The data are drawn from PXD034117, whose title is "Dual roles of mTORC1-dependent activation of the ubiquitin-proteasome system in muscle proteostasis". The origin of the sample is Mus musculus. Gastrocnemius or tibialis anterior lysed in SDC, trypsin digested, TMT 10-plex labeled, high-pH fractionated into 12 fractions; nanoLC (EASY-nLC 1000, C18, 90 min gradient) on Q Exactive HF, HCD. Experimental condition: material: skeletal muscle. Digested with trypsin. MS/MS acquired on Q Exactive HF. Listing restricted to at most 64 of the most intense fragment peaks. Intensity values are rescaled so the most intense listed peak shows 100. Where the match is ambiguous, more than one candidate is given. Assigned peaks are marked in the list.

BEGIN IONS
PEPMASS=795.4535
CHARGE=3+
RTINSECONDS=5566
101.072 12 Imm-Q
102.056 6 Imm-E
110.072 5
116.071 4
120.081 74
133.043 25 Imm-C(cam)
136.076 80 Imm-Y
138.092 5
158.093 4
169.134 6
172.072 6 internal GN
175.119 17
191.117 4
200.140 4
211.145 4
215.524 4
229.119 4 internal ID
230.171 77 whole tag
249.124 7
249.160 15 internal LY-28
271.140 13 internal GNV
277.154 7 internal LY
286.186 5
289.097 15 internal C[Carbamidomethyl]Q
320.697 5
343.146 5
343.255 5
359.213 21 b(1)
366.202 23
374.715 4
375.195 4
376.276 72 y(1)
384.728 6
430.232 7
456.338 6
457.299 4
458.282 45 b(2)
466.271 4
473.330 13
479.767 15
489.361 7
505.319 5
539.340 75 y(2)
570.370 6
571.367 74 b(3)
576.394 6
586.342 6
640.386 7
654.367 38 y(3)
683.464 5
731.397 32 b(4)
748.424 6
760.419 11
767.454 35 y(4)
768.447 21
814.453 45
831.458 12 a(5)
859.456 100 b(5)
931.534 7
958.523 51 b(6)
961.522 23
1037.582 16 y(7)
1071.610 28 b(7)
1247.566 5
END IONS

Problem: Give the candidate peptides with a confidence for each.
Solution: [TMT6plex]-EVIC[Carbamidomethyl]QVLYLGNVIDYK[TMT6plex]
Match probability: 99%

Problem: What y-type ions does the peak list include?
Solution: y1, y2, y3, y4 and y7.

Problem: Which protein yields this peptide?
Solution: OX-2 membrane glycoprotein (Cd200, O54901), residues 211 to 226.

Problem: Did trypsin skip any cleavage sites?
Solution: No missed cleavages.

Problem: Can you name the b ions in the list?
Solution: b1, b2, b3, b4, b5, b6 and b7.